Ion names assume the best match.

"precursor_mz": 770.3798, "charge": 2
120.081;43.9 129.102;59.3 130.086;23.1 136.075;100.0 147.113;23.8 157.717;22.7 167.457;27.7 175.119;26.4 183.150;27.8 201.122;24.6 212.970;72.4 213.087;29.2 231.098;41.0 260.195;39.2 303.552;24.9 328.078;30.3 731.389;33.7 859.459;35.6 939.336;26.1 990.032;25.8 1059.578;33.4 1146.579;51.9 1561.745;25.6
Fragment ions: y1-H2O (129.102), y1-NH3 (130.086), immonium Y (136.075), y1 (147.113), SL internal (201.122), b2-H2O (213.087), b2 (231.098), y2 (260.195), y6 (731.389), y7 (859.459), y9 (1059.578), y10 (1146.579)
First choice: ETYSSLQQEVDIK
Posterior probability: 0.99
Molecular formula: C66H106N16O26 | Precursor mass error: -0.9 ppm | Bonds covered: 7 of 12 | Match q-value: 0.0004 | Protein match: Kinesin-like protein (KIF3B, F1N020) | Position in protein: 521-533 | Protein's organism: Bos taurus | Neutral mass: 1538.745 Da

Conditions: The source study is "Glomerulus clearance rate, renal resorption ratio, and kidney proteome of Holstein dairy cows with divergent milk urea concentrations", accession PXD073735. Sample origin: Bos taurus. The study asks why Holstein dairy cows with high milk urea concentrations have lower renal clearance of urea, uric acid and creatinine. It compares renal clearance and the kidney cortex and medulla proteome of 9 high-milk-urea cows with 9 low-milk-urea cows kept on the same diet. Conditions of this sample: strain: German Holstein; material: kidney cortex and medulla; medium: total mixed ration, 15% crude protein. Peptides were generated by digestion with trypsin. The mass spectrometer was Q Exactive HF.